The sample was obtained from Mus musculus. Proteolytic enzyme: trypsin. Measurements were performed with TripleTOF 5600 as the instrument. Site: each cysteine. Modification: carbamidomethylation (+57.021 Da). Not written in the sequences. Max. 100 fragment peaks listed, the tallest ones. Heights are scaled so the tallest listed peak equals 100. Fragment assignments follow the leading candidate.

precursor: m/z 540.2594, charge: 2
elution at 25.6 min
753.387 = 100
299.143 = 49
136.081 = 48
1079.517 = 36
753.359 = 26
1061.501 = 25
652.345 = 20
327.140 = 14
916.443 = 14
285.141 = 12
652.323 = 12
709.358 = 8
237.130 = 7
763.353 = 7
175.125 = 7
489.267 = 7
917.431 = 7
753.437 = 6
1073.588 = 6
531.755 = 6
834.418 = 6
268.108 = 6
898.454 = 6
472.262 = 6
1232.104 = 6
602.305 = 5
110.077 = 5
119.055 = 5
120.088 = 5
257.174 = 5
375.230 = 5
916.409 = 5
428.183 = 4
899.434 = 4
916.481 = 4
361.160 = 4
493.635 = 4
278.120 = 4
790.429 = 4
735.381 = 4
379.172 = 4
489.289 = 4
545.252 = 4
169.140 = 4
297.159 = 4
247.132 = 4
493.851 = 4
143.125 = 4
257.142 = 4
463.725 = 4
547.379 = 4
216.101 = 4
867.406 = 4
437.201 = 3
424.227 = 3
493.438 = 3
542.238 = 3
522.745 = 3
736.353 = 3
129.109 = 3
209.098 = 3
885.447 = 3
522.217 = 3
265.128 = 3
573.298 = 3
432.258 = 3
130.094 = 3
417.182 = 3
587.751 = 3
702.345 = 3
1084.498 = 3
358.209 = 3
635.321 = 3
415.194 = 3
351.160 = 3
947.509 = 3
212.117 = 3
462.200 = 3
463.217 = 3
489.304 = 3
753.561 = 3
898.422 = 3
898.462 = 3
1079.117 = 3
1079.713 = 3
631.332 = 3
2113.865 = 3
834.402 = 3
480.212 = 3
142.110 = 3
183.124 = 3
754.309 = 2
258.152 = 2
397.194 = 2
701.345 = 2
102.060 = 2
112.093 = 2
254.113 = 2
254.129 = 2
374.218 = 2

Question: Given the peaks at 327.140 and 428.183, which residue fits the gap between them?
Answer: The two peaks differ by 101.043; this matches threonine (T), residue mass 101.048.

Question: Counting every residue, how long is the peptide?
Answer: Residue count: 8.

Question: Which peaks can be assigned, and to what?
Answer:
375.230,y(3)
652.345,y(5)
753.387,y(6)
916.443,y(7)
327.140,b(2)
428.183,b(3)
358.209,y(3)-17
635.321,y(5)-17
735.381,y(6)-18
736.353,y(6)-17
898.454,y(7)-18
899.434,y(7)-17
299.143,a(2)
531.755,parent-17^2
1079.517,parent
480.212,int. TYNT

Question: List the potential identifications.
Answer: YYTYNTVR
Estimated probability: 95%

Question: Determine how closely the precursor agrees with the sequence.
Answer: The calculated value is m/z 540.2615, and the resulting error is -3.8 ppm.

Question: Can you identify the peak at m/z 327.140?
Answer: The signal at m/z 327.140 is annotated b(2): the first 2 residues (YY), charge 1+.